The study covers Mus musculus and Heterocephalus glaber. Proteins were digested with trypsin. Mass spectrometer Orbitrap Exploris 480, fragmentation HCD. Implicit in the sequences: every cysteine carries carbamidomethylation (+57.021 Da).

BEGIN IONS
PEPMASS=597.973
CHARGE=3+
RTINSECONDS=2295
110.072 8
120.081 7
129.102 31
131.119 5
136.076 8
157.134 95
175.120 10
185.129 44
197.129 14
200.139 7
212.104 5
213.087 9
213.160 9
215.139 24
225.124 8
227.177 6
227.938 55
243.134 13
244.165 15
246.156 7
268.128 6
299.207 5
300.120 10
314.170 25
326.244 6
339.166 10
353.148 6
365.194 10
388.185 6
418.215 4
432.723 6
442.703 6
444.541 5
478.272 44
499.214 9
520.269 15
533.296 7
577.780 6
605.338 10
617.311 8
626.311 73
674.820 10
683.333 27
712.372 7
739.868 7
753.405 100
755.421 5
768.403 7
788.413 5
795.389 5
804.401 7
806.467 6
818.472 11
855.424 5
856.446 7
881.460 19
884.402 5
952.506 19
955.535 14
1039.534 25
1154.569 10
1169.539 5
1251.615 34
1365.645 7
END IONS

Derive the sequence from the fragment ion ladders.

The precursor ion at m/z 597.973 carries charge 3+, so its neutral mass is 1790.897 Da.

y series, read from the C-terminus, beginning at water plus a proton (19.018):
y1 175.120: +156.102 = R
y2 365.194: +190.074 = W(+3.99)
y(n) 753.405: +388.211 = a gap of unknown composition
y(n) 881.460: +128.055 = Q
y(n) 952.506: +71.046 = A
y(n) 1039.534: +87.028 = S
y(n) 1154.569: +115.035 = D
y(n) 1251.615: +97.046 = P
y(n) 1365.645: +114.030 = N
What is left from the last y ion to MH+: 426.26 = a gap of unknown composition

b series read N-terminus first; origin at a proton (1.007):
b2 185.129: +184.122 = a gap that fits A + L/I (order open)
b3 314.170: +129.041 = E

Across the two ladders, b 314.170 to the complement of y 1365.645: 113.10 = L/I

These singly charged ions give only part of the sequence: [184.122 Da]ELNPDSAQ[388.211 Da]W(+3.99)R. L stands for leucine or isoleucine, which have the same mass.

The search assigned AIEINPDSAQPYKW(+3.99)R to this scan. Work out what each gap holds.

184.122: AI, 184.121 by calculation
388.211: PYK, 388.211 by calculation
The peptide's calculated mass is 1790.895 Da.

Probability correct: 90%
Fragment assignments: 753.405: y5; 157.134: a2; 626.311: y10^2; 185.129: b2; 1251.615: y10; 683.333: y11^2; 314.170: b3; 1039.534: y8; 215.139: int(IE-CO); 881.460: y6; 952.506: y7; 520.269: y8^2; 243.134: int(IE); 365.194: y2; 674.820: y11-NH3^2; 175.120: y1; 300.120: int(PDS); 1154.569: y9; 499.214: int(PDSAQ); 213.087: int(PD); 617.311: y10-H2O^2; 225.124: int(IE-H2O); 136.076: imm Y; 739.868: y12^2; 1365.645: y11; 804.401: y13^2; 432.723: y6-NH3^2; 577.780: y9^2; 795.389: y13-H2O^2; 212.104: int(NP)